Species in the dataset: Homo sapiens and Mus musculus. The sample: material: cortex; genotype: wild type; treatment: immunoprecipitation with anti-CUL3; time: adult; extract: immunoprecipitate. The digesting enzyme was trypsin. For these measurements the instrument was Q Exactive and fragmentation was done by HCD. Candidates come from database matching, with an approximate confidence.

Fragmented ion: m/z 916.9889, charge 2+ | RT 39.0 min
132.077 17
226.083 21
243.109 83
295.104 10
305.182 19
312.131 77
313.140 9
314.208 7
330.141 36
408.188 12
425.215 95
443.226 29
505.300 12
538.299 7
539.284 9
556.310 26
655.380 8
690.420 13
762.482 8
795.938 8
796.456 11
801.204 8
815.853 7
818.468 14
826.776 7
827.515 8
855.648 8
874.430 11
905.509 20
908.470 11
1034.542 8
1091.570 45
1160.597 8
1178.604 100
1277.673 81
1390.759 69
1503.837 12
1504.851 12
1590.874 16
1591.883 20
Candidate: NQSIIVSGESGAGKTVSAK
ID confidence: 0.99
Modifications: none
Calculated mass: 1831.9640 Da
Precursor mass error: -0.4 ppm
Matched intensity: 88%
Bonds covered: 12 of 18
Neutral mass: 1831.963 Da
Order not shown by the fragments: N1-Q2, G11-A12, G13-K14, T15-V16, S17-K19
Fragment assignments: b2-NH3 = 226.083; b2 = 243.109; y3 = 305.182; b3-H2O = 312.131; internal SII = 314.208; b3 = 330.141; b4-H2O = 425.215; b4 = 443.226; y5 = 505.300; b5-H2O = 538.299; b5-NH3 = 539.284; b5 = 556.310; b6 = 655.380; y7 = 690.420; y17^2 = 795.938; y9 = 818.468; y10 = 905.509; precursor-NH3^2 = 908.470; y11 = 1034.542; y12 = 1091.570; y13-H2O = 1160.597; y13 = 1178.604; y14 = 1277.673; y15 = 1390.759; y16 = 1503.837; y16 isotope = 1504.851; y17 = 1590.874; y17 isotope = 1591.883